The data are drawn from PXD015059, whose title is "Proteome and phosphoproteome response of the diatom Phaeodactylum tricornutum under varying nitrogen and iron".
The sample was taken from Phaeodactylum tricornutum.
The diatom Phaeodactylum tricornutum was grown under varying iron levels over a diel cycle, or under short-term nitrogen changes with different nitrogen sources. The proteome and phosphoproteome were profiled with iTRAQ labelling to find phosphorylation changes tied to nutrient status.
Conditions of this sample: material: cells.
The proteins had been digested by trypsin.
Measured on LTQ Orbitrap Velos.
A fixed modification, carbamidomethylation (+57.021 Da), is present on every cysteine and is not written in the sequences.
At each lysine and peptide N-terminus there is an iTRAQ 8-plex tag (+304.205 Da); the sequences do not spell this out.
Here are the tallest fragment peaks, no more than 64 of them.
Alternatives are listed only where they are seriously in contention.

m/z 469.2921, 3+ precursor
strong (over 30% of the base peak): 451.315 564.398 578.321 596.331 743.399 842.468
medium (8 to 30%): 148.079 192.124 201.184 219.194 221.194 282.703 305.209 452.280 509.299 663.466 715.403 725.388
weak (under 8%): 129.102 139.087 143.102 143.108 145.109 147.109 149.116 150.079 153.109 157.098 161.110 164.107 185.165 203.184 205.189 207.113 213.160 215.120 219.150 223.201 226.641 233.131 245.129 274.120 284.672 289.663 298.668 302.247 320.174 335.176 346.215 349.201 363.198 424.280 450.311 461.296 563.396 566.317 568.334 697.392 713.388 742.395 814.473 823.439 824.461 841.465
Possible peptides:
* FGSFVLK (99%)
Formula: C54[13C]14H108N14[15N]2O15 | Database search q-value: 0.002 | Neutral mass: 1404.854 Da | Order not fixed by the main ion series: none
Marked peaks: 451.315 -> y1, 564.398 -> y2, 743.399 -> b4, 596.331 -> b3, 578.321 -> b3-H2O, 842.468 -> b5, 715.403 -> a4, 725.388 -> b4-H2O, 509.299 -> b2, 452.280 -> b1, 305.209 -> whole tag, 663.466 -> y3, 282.703 -> y2 2+, 568.334 -> a3, 814.473 -> a5, 185.165 -> int VL-CO, 424.280 -> a1, 213.160 -> int VL, 824.461 -> b5-H2O